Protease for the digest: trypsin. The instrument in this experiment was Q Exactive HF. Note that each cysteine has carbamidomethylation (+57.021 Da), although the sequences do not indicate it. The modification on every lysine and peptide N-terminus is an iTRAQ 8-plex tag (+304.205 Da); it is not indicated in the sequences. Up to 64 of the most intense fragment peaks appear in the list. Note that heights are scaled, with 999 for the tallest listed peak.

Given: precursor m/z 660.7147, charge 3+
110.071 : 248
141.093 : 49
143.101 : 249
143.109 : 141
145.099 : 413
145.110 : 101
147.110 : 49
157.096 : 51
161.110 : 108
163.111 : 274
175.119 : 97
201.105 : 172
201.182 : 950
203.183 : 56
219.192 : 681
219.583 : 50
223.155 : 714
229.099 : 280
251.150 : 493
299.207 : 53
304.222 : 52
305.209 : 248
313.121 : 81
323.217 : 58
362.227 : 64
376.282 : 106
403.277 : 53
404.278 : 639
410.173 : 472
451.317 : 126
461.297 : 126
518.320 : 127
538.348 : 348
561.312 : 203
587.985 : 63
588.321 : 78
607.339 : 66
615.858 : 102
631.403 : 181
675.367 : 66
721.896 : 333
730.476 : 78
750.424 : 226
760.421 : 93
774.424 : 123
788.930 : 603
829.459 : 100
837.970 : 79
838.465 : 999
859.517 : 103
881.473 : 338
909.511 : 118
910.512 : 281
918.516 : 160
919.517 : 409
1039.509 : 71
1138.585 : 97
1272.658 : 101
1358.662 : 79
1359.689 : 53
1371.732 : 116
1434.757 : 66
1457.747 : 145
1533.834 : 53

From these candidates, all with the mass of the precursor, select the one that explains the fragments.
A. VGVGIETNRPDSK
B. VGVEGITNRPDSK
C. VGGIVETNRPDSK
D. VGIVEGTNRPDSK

It is C, VGGIVETNRPDSK. Matched b and y ions by option: 12 for A, 11 for B, 15 for C and 11 for D.

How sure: confident, 99%
Assigned peaks: 305.209 = whole tag; 376.282 = a1; 404.278 = b1; 451.317 = y1; 461.297 = b2; 518.320 = b3; 538.348 = y2; 561.312 = y7++; 607.339 = b9-NH3++; 615.858 = b9++; 631.403 = b4; 675.367 = y9++; 721.896 = b11++; 730.476 = b5; 750.424 = y4; 760.421 = y11++; 788.930 = y12++; 859.517 = b6